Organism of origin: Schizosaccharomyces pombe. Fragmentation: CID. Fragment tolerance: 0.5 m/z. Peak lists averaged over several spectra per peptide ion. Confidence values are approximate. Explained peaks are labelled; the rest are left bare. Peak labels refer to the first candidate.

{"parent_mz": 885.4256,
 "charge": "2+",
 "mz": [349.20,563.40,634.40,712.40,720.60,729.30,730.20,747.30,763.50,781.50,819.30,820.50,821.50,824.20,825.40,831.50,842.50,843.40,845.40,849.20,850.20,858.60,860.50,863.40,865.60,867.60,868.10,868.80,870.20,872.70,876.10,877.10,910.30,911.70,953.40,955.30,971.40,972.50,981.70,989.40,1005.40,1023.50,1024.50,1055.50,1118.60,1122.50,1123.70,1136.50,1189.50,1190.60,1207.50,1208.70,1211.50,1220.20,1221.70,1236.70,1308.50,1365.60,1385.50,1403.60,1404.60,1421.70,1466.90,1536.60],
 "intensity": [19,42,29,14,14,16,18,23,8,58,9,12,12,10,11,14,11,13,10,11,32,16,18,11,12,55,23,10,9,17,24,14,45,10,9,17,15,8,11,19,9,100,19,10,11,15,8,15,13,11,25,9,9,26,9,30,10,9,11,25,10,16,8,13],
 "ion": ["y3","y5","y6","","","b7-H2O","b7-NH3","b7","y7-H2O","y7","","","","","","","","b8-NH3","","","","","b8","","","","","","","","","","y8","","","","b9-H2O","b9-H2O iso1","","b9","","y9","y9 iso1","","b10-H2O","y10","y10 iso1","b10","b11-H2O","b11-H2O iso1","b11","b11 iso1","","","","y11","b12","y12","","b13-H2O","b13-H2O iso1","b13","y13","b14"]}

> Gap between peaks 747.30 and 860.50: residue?
The difference is 113.20, which corresponds to leucine or isoleucine (L/I), residue mass 113.08.

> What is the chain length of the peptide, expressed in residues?
16 residues long.

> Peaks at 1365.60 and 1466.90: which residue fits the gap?
Measured gap 101.30 versus residue mass 101.05: a match to threonine (T).

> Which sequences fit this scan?
SSETENVLEFATLDSK - 0.99